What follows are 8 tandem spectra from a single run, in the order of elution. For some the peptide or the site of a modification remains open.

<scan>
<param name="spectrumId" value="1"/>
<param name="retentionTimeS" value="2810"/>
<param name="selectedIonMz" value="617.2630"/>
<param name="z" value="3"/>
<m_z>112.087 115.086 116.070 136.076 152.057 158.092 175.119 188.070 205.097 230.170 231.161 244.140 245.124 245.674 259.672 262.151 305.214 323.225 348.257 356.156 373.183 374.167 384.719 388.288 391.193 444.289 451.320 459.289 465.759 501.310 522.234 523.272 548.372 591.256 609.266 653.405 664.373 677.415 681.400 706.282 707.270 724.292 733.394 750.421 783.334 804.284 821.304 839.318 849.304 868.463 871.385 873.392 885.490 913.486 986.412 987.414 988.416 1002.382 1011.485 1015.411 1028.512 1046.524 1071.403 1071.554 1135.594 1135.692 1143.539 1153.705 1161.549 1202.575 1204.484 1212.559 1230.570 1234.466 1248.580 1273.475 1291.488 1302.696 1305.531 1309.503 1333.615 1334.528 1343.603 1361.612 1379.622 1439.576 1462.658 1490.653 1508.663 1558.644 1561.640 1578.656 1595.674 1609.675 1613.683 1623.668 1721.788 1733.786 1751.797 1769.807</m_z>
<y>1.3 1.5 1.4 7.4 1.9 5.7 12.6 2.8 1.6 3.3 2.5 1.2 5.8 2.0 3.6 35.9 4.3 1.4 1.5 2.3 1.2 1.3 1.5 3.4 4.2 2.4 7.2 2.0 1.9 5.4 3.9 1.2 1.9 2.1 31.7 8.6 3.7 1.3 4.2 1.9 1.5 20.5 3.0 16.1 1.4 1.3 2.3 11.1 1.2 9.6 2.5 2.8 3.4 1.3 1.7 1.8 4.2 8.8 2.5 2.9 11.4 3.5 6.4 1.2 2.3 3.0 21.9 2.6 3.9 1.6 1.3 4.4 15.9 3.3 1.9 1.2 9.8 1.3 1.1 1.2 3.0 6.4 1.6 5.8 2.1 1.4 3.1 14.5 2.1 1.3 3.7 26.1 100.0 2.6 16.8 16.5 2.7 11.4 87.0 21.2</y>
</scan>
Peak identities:
175.119  y1
262.151  y2
391.193  y3
522.234  y4
609.266  y5
724.292  y6
839.318  y7
1002.382  y8
231.161  b1++
259.672  b2++
681.400  b3
158.092  y1-NH3
244.140  y2-H2O
245.124  y2-NH3
373.183  y3-H2O
374.167  y3-NH3
591.256  y5-H2O
706.282  y6-H2O
707.270  y6-NH3
821.304  y7-H2O
1071.403  y9-H3PO4
1234.466  y10-H3PO4
1291.488  y11-H3PO4
501.310  b2-NH3
664.373  b3-NH3
750.421  b4-H3PO4
913.486  b5-H3PO4
1028.512  b6-H3PO4
1143.539  b7-H3PO4
1230.570  b8-H3PO4
1361.612  b9-H3PO4
1490.653  b10-H3PO4
653.405  a3
112.087  imm(R-NH3)
136.076  imm(Y)
305.214  tag ion
Sequences that fit:
#1 [+304.2071]-RGYS[+79.9663]YDDSMESR, 0.99
Residues the ladder does not order: none

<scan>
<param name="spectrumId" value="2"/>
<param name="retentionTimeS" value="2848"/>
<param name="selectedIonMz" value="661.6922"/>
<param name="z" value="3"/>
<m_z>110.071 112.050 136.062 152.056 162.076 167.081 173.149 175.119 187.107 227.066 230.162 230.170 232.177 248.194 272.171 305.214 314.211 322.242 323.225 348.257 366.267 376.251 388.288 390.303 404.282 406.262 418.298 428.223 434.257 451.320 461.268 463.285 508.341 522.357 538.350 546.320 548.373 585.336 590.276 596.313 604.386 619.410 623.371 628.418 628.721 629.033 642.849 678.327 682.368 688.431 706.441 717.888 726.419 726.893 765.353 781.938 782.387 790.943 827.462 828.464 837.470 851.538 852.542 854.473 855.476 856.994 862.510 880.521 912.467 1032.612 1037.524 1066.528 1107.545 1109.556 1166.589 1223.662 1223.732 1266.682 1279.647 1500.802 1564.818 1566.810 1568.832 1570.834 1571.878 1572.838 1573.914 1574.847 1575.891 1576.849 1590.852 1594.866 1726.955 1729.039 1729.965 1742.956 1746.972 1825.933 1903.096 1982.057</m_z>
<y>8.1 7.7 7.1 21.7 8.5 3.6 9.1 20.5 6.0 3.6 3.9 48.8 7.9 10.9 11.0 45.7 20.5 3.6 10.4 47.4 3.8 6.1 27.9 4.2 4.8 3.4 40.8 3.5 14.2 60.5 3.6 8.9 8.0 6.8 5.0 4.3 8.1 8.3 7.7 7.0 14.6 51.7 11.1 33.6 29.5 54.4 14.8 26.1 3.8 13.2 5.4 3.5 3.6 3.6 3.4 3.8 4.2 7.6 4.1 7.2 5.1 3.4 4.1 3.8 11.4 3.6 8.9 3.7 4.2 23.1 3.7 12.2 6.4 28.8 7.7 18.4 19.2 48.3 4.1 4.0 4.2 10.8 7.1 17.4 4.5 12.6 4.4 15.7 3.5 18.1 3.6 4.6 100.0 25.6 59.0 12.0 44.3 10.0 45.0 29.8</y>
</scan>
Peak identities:
451.320  y1
522.357  y2
619.410  y3
434.257  b1
678.327  b3
765.353  b4
688.431  y4-H3PO4
604.386  y6-H3PO4++
726.419  y8-H3PO4++
1266.682  b6-H3PO4
682.368  b7-H3PO4++
717.888  b8-H3PO4++
406.262  a1
629.033  parent-H3PO4+++
305.214  tag ion
Sequences that fit:
#1 [+304.2071]-EEDSK[+304.2071]S[+79.9663]PAK[+304.2071], 0.70
#2 [+304.2071]-EEDS[+79.9663]K[+304.2071]SPAK[+304.2071], 0.30
Same sequence; the site is what is uncertain.
Protein match: 182 kDa tankyrase-1-binding protein (Tnks1bp1, P58871)

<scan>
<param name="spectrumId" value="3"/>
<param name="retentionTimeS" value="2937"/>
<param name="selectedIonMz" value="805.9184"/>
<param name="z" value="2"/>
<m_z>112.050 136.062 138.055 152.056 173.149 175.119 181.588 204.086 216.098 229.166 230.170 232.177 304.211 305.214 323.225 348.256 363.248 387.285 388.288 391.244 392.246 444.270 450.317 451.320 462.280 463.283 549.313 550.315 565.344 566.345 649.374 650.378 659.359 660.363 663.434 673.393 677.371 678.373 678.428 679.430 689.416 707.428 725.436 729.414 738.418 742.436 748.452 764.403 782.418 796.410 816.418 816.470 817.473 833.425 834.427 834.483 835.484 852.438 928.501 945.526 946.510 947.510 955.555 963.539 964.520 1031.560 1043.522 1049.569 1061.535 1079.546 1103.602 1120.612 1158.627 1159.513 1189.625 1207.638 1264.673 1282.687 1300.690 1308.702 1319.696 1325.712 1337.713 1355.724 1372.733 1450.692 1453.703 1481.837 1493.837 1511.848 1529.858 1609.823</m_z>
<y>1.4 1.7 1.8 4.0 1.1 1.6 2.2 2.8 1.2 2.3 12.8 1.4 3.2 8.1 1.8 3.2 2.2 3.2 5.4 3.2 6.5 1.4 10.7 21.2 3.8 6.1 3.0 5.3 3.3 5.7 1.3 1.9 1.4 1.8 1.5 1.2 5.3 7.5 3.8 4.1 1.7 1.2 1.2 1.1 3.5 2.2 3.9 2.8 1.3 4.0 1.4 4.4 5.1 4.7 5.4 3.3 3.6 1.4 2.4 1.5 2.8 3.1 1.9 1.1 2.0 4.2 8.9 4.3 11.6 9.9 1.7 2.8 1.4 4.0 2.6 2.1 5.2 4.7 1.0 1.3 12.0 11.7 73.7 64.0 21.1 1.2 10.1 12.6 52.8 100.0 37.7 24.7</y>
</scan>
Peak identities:
451.320  y1
566.345  y2
679.430  y3
392.246  b1
463.283  b2
550.315  b3
678.373  b4
748.452  y4-H3PO4
835.484  y5-H3PO4
963.539  y6-H3PO4
660.363  b4-H2O
834.427  b6-H3PO4
947.510  b7-H3PO4
650.378  a4
305.214  tag ion
Sequences that fit:
#1 [+304.2071]-SASQSS[+79.9663]LDK[+304.2071], 0.70
#2 [+304.2071]-SASQS[+79.9663]SLDK[+304.2071], 0.15
Same sequence; the site is what is uncertain.
Protein match: C-Jun-amino-terminal kinase-interacting protein 4 (Spag9, Q58A65)

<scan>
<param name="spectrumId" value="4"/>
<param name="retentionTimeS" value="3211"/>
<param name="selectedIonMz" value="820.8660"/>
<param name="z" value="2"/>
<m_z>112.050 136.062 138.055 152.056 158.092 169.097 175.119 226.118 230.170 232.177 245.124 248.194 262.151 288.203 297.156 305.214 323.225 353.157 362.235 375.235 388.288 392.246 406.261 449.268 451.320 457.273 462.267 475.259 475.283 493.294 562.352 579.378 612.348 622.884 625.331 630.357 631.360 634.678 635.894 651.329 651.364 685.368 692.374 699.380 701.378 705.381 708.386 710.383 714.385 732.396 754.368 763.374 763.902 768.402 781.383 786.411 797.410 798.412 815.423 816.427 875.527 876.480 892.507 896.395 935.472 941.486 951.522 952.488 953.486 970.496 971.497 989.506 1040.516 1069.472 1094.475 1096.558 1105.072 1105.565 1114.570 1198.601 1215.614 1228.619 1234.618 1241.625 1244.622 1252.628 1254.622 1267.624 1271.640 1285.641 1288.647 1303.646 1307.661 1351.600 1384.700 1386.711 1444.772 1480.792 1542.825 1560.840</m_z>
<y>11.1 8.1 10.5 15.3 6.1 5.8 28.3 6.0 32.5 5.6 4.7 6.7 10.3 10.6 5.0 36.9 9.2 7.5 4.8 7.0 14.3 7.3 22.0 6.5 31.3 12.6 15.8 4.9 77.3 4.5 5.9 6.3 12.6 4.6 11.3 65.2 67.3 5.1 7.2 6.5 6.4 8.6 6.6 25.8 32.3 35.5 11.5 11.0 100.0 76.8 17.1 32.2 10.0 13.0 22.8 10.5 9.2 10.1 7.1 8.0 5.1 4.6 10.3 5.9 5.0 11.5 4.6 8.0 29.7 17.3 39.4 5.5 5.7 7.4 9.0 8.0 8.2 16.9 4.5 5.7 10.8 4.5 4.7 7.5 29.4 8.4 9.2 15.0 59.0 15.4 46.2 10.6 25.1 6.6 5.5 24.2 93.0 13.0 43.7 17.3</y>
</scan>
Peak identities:
175.119  y1
262.151  y2
375.235  y3
462.267  y4
630.357  y6
406.261  b1
158.092  y1-NH3
245.124  y2-NH3
612.348  y6-H2O
699.380  y7-H3PO4
786.411  y8-H3PO4
970.496  y10-H3PO4
475.283  b2-H3PO4
305.214  tag ion
Sequences that fit:
#1 [+304.2071]-TS[+79.9663]PSSS[+79.9663]PASLSR, 0.90
Protein match: Choline-phosphate cytidylyltransferase A (Pcyt1a, P49586) | Residues the ladder does not order: S2-S6, P7-A8

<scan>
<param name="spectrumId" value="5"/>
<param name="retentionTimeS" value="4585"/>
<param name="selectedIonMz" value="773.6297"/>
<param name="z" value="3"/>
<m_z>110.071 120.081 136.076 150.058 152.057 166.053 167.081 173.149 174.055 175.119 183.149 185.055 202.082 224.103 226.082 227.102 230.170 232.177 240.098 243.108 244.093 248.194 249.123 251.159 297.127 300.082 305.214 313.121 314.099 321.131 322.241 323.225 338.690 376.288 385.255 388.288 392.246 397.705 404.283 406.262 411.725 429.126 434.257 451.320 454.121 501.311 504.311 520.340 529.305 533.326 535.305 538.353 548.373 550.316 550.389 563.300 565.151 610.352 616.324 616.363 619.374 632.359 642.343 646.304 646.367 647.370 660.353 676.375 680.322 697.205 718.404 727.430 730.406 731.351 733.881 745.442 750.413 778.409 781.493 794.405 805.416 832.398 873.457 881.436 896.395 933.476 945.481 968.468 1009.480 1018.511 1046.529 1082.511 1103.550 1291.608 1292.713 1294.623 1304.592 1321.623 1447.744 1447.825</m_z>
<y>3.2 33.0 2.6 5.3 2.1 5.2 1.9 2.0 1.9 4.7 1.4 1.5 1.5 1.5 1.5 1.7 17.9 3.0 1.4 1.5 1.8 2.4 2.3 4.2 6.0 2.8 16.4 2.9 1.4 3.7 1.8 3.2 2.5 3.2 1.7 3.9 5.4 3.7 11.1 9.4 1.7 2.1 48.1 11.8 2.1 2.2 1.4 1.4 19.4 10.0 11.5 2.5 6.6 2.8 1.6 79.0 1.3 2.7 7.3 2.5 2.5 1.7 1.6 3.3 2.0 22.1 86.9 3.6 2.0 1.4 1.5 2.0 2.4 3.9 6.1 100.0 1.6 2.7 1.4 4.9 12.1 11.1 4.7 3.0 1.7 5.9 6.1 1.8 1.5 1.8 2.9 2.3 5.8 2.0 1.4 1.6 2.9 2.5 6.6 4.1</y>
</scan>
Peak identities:
150.058  y1
297.127  y2
404.283  b1
533.326  b2
647.370  b3
794.405  b4
881.436  b5
968.468  b6
1082.511  b7
730.406  b4-CH4SO
1018.511  b7-CH4SO
376.288  a1
619.374  a3
120.081  imm(F)
305.214  tag ion
Sequences that fit:
#1 [+304.2071]-VENM[+15.9949]SSNQDGNDS[+79.9663]DEFM, 0.90
Protein match: Coiled-coil domain-containing protein 25 (Ccdc25, Q78PG9) | Residues the ladder does not order: Q8-E15

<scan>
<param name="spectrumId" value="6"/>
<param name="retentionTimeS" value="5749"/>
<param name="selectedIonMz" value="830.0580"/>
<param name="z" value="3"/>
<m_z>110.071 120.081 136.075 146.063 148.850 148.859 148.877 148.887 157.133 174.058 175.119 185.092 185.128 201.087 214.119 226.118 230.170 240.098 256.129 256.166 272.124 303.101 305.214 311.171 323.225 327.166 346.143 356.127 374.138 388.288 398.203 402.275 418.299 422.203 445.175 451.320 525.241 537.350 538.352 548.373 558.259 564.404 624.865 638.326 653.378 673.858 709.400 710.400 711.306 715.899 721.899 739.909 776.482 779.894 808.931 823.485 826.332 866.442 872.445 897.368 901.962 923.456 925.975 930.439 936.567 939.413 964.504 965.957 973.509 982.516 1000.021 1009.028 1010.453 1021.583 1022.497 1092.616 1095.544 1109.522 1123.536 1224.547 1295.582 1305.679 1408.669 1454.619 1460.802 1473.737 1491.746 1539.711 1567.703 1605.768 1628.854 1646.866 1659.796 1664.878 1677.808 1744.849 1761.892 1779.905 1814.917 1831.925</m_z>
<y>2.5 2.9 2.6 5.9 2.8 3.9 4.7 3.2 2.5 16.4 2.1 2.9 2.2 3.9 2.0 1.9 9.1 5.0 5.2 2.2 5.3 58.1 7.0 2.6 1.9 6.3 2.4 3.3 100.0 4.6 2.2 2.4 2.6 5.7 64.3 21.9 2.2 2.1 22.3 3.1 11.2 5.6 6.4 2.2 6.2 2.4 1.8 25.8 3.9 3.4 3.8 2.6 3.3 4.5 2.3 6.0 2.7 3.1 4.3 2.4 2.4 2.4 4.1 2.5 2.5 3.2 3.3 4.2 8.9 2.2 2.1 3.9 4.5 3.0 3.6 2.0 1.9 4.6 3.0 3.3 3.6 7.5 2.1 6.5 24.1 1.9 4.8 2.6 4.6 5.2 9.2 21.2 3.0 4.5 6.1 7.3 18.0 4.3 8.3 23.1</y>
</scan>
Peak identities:
451.320  y1
538.352  y2
653.378  y3
710.400  y4
823.485  y5
936.567  y6
673.858  y9++
779.894  y11++
1744.849  y13
930.439  y14++
965.957  y15++
1022.497  y16++
174.058  b1
303.101  b2
374.138  b3
445.175  b4
558.259  b5
1092.616  y8-H3PO4
624.865  y9-H3PO4++
1460.802  y11-H3PO4
1646.866  y13-H3PO4
1761.892  y14-H3PO4
973.509  y16-H3PO4++
1009.028  y17-H3PO4++
356.127  b3-H2O
1454.619  b14-H3PO4
1567.703  b15-H3PO4
146.063  a1
346.143  a3
157.133  int(AL-CO)
185.128  int(AL)
201.087  int(EA)
256.166  int(AAL)
272.124  int(EAA)
305.214  tag ion
Sequences that fit:
#1 [+42.0106]-MEAALADGEPDRS[+79.9663]SLLGDSK[+304.2071], 0.65
#2 [+42.0106]-MEAALADGEPDRSS[+79.9663]LLGDSK[+304.2071], 0.35
Same sequence; the site is what is uncertain.
Protein match: Oxysterol-binding protein-related protein 8 (Osbpl8, B9EJ86)

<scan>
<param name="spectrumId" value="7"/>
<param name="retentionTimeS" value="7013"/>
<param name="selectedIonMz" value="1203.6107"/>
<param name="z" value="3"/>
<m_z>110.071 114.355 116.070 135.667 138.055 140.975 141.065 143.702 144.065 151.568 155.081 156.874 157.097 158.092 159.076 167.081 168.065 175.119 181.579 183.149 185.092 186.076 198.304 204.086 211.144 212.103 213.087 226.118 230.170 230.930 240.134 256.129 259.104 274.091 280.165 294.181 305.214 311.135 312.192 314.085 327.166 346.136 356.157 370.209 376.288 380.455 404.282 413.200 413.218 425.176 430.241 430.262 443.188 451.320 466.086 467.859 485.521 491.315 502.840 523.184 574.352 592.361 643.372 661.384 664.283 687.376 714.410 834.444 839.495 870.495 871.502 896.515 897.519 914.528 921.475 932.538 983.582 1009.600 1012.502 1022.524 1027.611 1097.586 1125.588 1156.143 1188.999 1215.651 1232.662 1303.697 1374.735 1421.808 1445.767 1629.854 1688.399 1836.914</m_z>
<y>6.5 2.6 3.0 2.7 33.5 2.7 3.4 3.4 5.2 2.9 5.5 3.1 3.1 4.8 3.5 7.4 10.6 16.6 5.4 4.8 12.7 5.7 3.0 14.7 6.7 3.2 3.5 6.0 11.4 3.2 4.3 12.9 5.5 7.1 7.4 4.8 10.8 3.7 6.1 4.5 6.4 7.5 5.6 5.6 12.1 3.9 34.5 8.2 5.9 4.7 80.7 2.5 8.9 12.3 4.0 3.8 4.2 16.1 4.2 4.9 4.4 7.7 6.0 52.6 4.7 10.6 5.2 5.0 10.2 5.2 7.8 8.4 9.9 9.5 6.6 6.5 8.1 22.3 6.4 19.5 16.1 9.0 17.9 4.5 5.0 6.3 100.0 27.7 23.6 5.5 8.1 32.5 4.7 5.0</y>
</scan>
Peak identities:
175.119  y1
430.241  y4
687.376  y7
834.444  y8
921.475  y9
1022.524  y10
1232.662  y12
1303.697  y13
1374.735  y14
1445.767  y15
1629.854  y17
404.282  b1
491.315  b2
592.361  b3
1012.502  b7
1125.588  b8
158.092  y1-NH3
413.218  y4-NH3
574.352  b3-H2O
661.384  b4-H3PO4
914.528  b7-H3PO4
1027.611  b8-H3PO4
376.288  a1
1097.586  a8
141.065  int(SA-H2O)
155.081  int(PG)
157.097  int(VG)
159.076  int(SA)
167.081  int(PS-H2O)
183.149  int(LP-CO)
185.092  int(PS)
211.144  int(LP)
213.087  int(DP)
240.134  int(AAP)
256.129  int(PSA)
259.104  int(SGN)
294.181  int(PLT-H2O)
312.192  int(PLT)
327.166  int(PSAA)
346.136  int(SGNS)
356.157  int(PSGN)
413.200  int(PSID)
443.188  int(PSGNS)
305.214  tag ion
Sequences that fit:
#1 [+304.2071]-VSTS[+79.9663]PVGLPSIDPSGNSPSAAAPLTSFSGIPGTR, 0.98
Residues the ladder does not order: S4-G7, P9-S17, P18-S19, P23-L24, S28-I30, P31-T33

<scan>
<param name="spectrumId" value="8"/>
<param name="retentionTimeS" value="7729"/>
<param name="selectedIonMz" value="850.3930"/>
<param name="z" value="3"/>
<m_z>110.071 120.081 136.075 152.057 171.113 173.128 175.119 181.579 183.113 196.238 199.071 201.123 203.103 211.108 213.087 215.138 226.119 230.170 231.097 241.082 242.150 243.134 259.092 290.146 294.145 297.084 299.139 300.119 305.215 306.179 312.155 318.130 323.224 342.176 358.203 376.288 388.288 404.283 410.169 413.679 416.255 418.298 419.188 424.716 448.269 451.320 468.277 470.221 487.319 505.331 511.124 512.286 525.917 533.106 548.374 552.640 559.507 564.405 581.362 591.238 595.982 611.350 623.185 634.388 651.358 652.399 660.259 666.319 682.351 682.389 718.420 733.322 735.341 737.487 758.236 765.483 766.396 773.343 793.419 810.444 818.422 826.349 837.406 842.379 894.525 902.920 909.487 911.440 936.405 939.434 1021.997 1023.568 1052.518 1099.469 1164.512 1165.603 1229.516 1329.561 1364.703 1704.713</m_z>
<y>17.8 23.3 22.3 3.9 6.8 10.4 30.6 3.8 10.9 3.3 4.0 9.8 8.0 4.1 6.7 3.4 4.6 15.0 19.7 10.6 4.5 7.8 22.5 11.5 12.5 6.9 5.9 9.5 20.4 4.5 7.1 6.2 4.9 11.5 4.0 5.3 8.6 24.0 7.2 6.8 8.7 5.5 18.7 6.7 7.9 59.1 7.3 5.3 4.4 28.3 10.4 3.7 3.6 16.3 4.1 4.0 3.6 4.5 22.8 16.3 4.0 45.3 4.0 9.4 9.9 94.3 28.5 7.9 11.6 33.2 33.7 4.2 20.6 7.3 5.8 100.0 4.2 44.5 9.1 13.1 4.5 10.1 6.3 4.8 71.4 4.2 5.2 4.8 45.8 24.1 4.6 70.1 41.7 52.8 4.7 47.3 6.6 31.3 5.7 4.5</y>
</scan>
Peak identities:
175.119  y1
290.146  y2
419.188  y3
591.238  y5
758.236  y6
404.283  b1
505.331  b2
652.399  b3
765.483  b4
894.525  b5
1023.568  b6
660.259  y6-H3PO4
773.343  y7-H3PO4
936.405  y8-H3PO4
1099.469  y9-H3PO4
1329.561  y11-H3PO4
487.319  b2-H2O
634.388  b3-H2O
376.288  a1
737.487  a4
173.128  int(VT-CO)
183.113  int(VT-H2O)
201.123  int(VT)
203.103  int(TE-CO)
213.087  int(TE-H2O)
215.138  int(LE-CO)
231.097  int(TE)
241.082  int(EE-H2O)
243.134  int(LE)
259.092  int(EE)
120.081  imm(F)
136.075  imm(Y)
305.215  tag ion
Sequences that fit:
#1 [+304.2071]-VTFLEEVTEYYIS[+79.9663]GDEDR, 0.99
Protein match: Protein phosphatase 1 regulatory subunit 15B (Ppp1r15b, Q8BFW3) | Residues the ladder does not order: V7-I12, G14-D15

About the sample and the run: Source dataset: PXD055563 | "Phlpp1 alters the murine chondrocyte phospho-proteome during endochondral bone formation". Sample: Mus musculus. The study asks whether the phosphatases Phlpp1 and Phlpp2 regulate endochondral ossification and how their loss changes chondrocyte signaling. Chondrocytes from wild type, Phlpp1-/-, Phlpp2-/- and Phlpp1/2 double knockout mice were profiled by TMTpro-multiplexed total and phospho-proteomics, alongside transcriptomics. The sample: material: chondrocytes; extract: phosphopeptide enriched (Fe-NTA); fraction: 05. The sample was digested using trypsin. Acquired on Orbitrap Fusion Lumos.